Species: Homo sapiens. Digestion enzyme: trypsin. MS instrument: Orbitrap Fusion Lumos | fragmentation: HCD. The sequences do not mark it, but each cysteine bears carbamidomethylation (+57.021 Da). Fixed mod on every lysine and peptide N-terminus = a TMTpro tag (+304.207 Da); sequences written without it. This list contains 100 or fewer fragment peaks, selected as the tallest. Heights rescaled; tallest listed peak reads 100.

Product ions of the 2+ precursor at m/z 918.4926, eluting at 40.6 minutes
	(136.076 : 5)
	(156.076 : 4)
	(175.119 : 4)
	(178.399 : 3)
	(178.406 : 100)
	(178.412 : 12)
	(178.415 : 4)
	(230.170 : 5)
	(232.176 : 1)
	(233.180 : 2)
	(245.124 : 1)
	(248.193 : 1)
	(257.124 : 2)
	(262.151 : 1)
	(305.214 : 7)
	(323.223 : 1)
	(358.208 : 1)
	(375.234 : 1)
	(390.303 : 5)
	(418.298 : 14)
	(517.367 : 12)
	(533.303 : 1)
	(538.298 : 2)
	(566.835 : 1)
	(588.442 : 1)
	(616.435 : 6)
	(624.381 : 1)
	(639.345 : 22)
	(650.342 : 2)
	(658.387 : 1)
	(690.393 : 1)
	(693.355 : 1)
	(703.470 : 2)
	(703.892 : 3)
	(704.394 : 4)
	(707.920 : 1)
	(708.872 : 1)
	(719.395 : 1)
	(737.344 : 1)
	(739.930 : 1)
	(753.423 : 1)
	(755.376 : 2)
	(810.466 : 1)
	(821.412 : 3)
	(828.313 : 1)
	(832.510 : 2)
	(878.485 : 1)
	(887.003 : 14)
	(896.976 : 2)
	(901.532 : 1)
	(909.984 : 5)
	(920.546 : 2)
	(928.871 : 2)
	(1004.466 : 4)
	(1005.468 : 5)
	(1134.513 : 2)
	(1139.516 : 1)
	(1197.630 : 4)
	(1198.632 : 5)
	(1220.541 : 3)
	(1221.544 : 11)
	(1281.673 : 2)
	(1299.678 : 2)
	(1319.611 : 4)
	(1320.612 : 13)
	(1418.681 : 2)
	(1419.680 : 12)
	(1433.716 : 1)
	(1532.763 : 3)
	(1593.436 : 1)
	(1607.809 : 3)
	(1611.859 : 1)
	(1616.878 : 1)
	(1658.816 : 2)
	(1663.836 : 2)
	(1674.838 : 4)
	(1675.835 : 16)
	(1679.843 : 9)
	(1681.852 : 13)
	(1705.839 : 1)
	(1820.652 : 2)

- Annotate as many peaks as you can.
  175.12 [y1], 262.15 [y2], 375.23 [y3], 538.30 [y4], 639.35 [y5], 1004.47 [y8], 1220.54 [y10], 1319.61 [y11], 1418.68 [y12], 418.30 [b1], 517.37 [b2], 616.44 [b3], 703.47 [b4], 832.51 [b5], 1197.63 [b8], 245.12 [y2-NH3], 358.21 [y3-NH3], 737.34 [y6-NH3], 901.53 [b6-H2O], 390.30 [a1], 588.44 [a3], 136.08 [imm. Y], 305.21 [cleaved tag], 1198.63 [b8 M+1]

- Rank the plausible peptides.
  {"LVVSESYDTYISR": "confident, 99%"}